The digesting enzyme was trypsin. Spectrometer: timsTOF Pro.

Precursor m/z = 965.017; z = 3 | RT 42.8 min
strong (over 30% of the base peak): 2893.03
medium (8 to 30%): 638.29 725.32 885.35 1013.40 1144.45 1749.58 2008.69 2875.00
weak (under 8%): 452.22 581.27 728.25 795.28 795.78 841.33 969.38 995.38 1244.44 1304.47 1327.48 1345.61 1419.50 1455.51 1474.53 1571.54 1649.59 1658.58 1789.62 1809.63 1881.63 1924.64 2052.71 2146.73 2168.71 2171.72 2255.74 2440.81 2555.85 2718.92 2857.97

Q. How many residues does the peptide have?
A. Residues: 22.

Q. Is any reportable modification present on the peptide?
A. Yes, the peptide has carbamidomethylation on C4, carbamidomethylation on C9, carbamidomethylation on C13 and carbamidomethylation on C16.

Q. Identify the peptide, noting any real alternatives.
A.
1) WEHC[+57.0215]DIQDC[+57.0215]TEDC[+57.0215]MQC[+57.0215]SGENYR (high, 99%)

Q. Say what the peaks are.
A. 452.22 y3, 581.27 y4, 638.29 y5, 725.32 y6, 795.28 b12(2+), 795.78 b12(2+) M+1, 841.33 b6, 885.35 y7, 969.38 b7, 1013.40 y8, 1144.45 y9, 1244.44 b9, 1304.47 y10, 1327.48 b10-18, 1419.50 y11, 1474.53 b11, 1571.54 b12-18, 1649.59 y13, 1749.58 b13, 1809.63 y14, 1924.64 y15, 2008.69 b15, 2052.71 y16, 2168.71 b16, 2255.74 b17, 2555.85 b20, 2718.92 b21, 2893.03 parent

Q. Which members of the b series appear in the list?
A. b6, b7, b9, b11, b12, b13, b15, b16, b17, b20 and b21.

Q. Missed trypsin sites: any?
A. Missed sites: 0.

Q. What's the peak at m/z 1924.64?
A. The identity of the m/z 1924.64 peak is y15: the last 15 residues (DCTEDCMQCSGENYR), charge 1+.

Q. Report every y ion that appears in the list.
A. y3, y4, y5, y6, y7, y8, y9, y10, y11, y13, y14, y15 and y16.